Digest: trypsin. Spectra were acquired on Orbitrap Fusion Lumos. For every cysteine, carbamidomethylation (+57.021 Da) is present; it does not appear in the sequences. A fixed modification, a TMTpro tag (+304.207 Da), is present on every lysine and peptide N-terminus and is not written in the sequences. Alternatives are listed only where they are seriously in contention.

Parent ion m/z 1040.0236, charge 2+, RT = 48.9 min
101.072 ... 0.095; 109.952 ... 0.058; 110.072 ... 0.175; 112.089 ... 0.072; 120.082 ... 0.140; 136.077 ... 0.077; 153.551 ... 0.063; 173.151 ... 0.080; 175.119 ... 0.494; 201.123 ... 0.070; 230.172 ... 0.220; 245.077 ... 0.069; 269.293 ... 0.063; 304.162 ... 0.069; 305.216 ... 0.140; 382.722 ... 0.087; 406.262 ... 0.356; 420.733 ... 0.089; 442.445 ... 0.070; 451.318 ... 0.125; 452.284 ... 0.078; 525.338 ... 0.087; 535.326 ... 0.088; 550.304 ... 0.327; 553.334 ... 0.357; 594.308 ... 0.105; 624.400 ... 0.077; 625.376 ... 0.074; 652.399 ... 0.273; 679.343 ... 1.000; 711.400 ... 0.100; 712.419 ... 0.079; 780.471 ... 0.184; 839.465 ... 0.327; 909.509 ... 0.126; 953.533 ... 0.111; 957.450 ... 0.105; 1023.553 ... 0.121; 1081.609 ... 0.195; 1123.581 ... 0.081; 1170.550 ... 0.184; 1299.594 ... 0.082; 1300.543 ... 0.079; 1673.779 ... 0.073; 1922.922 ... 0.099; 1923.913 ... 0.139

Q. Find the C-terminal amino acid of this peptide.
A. Residue: arginine (R).

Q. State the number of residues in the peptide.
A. Residue count: 14.

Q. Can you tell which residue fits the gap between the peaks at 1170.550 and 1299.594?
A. Taking the difference yields 129.044, in agreement with glutamate (E), residue mass 129.043.

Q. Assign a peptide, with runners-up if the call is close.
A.
  TFVQENVYDEFVER [high, 99%]

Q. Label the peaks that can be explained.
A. y5 (679.343), y1 (175.119), b2 (553.334), b1 (406.262), y4 (550.304), b3 (652.399), b4 (780.471), y9 (1170.550), immonium F (120.082), intact tag (305.216), b5 (909.509), b6 (1023.553), y7 (957.450), immonium Q (101.072), b2-H2O (535.326), a2 (525.338), y10 (1299.594), immonium Y (136.077), a3 (624.400), y13 (1673.779), immonium R-NH3 (112.089), int DE (245.077), y2 (304.162)

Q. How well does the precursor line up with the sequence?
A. +2.2 ppm, based on a calculated m/z of 1040.0213.

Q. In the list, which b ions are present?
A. b1, b2, b3, b4, b5 and b6.

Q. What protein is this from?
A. Aldehyde dehydrogenase, mitochondrial (Aldh2, P47738), residues 327 to 340.

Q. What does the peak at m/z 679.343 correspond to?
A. You are looking at y5 at m/z 679.343, which corresponds to the last 5 residues (EFVER), charge 1+.